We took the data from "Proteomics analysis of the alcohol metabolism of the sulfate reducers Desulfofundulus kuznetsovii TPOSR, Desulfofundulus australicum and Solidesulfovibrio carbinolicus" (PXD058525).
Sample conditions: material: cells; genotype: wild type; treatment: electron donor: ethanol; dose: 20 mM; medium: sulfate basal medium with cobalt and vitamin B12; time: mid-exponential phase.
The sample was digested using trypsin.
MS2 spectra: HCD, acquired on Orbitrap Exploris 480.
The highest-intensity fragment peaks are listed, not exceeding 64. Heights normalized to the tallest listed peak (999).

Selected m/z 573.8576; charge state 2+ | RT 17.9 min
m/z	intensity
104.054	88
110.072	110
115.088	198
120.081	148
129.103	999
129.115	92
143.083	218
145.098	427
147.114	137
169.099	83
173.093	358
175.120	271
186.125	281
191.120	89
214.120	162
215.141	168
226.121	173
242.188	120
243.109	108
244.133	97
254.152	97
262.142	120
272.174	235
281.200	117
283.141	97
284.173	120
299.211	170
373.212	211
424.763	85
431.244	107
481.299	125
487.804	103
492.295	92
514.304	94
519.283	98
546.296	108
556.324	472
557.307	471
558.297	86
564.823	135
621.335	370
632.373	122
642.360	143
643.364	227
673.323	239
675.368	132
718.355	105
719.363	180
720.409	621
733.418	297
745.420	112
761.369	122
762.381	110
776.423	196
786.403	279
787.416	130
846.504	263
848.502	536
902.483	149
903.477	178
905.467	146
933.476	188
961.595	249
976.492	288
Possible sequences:
- GKLKVEFLGR (prob. 99%)
Theoretical neutral mass: 1145.6921 Da; Precursor mass error: +7.5 ppm; Share of listed intensity explained: 25%; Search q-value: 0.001; Protein: Glucose-1-phosphate thymidylyltransferase (rfbA, A0A4P6HIC6); Neutral mass: 1145.701 Da
Fragment matches: F immonium 120.081, R immonium 129.115, b2-NH3 169.099, y1 175.120, b2 186.125, b3-H2O 281.200, b3 299.211, y7^2 424.763, y8^2 481.299, y4 492.295, y5 621.335, y6 720.409, y7 848.502, y8 961.595
Probably mixed in: TAAETMIFHK/2 at m/z 574.80, with y1 147.114, b2 173.093, b3 244.133, y2 284.173, y3 431.244, y5 675.368, y6 776.423, y7 905.467, y8 976.492